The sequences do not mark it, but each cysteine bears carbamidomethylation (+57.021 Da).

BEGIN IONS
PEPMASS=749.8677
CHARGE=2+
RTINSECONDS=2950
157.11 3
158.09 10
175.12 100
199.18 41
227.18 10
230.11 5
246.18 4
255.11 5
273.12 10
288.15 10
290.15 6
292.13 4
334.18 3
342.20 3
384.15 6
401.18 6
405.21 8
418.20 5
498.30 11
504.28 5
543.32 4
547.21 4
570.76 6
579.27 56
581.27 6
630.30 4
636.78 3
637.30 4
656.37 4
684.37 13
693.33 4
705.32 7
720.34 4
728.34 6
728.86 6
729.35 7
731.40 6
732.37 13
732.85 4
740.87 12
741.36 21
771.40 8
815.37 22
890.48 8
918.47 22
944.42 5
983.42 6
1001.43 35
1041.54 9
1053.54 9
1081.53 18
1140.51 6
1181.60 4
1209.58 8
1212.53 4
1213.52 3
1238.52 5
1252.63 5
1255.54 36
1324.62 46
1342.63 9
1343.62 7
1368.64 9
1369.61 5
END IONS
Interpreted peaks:
175.12 → y1
290.15 → y2
418.20 → y3
581.27 → y4
728.34 → y5
815.37 → y6
944.42 → y7
1001.43 → y8
579.27 → y9 2+
636.78 → y10 2+
693.33 → y11 2+
227.18 → b2
342.20 → b3
498.30 → b4
684.37 → b6
771.40 → b7
918.47 → b8
1081.53 → b9
1209.58 → b10
1324.62 → b11
157.11 → y1-H2O
158.09 → y1-NH3
273.12 → y2-NH3
401.18 → y3-NH3
983.42 → y8-H2O
1140.51 → y9-NH3
570.76 → y9-NH3 2+
1255.54 → y10-NH3
334.18 → b6-NH3 2+
199.18 → a2
656.37 → a6
1053.54 → a9
1181.60 → a10
740.87 → precursor-H2O 2+
741.36 → precursor-NH3 2+
292.13 → internal YQ
Call: IIDRGESFYQDR 0.99
Modified residues: none
Molecular formula: C65H99N19O22
Cleavages seen: 11 of 11
Source protein: Probable arginine--tRNA ligase, cytoplasmic (101737924, A0A8R1WK71)
Residues: 353-364
Precursor neutral mass: 1497.721 Da
Stretches of unproven order: none

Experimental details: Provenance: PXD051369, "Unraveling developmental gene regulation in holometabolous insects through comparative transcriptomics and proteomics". The sample derives from Bombyx mori. The protease used was trypsin. These are HCD spectra acquired on Orbitrap Exploris 480.